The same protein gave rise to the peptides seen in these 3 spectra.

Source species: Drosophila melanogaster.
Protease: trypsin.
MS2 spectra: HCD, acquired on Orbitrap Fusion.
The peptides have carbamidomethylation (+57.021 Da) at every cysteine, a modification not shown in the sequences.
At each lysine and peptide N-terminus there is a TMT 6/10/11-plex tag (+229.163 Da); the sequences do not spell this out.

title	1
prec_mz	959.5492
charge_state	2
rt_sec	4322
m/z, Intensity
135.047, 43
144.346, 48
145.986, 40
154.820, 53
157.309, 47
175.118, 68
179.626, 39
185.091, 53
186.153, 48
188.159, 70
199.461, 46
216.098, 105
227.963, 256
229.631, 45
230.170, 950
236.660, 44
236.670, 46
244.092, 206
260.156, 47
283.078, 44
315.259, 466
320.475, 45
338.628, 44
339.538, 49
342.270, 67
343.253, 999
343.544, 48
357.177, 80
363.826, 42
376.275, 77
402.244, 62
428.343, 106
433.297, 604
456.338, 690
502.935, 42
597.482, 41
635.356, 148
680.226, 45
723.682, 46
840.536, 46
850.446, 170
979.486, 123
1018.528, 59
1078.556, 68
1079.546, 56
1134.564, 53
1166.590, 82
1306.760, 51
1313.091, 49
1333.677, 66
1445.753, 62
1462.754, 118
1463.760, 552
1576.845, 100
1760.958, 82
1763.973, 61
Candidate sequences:
#1 IIPSLSVETNSDGK	0.99
Fragment assignments: 185.091 int. PS, 216.098 int. TN, 230.170 tag ion, 315.259 a1, 343.253 b1, 376.275 y1, 428.343 a2, 433.297 y2, 456.338 b2, 635.356 y4, 840.536 b6, 850.446 y6, 979.486 y7, 1078.556 y8, 1462.754 y12

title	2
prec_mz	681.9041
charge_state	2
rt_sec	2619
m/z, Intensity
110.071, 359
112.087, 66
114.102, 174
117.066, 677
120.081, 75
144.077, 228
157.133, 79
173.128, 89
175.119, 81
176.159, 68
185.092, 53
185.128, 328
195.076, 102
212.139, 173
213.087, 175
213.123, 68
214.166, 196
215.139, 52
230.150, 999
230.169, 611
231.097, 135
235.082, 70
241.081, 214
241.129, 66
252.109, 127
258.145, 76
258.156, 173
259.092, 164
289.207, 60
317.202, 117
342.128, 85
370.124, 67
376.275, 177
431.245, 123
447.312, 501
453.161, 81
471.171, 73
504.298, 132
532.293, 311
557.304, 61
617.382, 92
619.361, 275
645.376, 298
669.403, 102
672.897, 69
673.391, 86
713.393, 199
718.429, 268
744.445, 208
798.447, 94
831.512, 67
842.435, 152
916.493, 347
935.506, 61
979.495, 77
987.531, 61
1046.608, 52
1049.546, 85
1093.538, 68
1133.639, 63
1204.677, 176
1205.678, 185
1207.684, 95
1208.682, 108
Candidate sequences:
#1 SNTIVGDAK	0.99
Fragment assignments: 230.169 tag ion, 289.207 a1, 317.202 b1, 376.275 y1, 431.245 b2, 447.312 y2, 504.298 a3, 532.293 b3, 617.382 a4, 619.361 y4, 645.376 b4, 672.897 prec-H2O++, 673.391 prec-NH3++, 718.429 y5, 744.445 b5, 831.512 y6, 916.493 b7, 987.531 b8, 1046.608 y8

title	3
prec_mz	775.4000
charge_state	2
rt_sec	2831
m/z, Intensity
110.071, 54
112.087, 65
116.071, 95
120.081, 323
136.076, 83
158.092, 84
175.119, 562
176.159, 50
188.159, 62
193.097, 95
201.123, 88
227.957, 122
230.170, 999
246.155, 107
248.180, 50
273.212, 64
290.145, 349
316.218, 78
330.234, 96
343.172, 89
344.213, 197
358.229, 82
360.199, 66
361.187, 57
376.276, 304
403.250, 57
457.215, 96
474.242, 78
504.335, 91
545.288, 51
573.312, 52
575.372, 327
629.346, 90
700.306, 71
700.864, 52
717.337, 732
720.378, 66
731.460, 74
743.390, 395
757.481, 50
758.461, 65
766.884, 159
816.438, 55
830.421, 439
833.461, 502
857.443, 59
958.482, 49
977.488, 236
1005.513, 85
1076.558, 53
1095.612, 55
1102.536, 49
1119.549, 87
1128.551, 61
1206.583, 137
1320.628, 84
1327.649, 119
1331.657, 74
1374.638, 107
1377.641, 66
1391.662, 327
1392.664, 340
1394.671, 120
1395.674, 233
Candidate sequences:
#1 NSNGDIFVNNAR	0.99
Fragment assignments: 112.087 imm R-NH3, 120.081 imm F, 158.092 y1-NH3, 175.119 y1, 230.170 tag ion, 246.155 y2, 316.218 a1, 343.172 y3-NH3, 344.213 b1, 360.199 y3, 361.187 int. FVN, 403.250 a2, 457.215 y4-NH3, 474.242 y4, 545.288 b3, 573.312 y5, 700.306 b5-NH3, 717.337 b5, 720.378 y6, 766.884 prec-NH3++, 816.438 y7-NH3, 830.421 b6, 833.461 y7, 977.488 b7, 1005.513 y9, 1076.558 b8, 1102.536 y10-NH3, 1119.549 y10, 1206.583 y11

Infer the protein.
Fasciclin-1 (Fas1, P10674).

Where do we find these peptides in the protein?
NSNGDIFVNNAR (108-119), IIPSLSVETNSDGK (120-133), SNTIVGDAK (273-281).

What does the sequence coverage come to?
5%, that is 35 of 652 residues.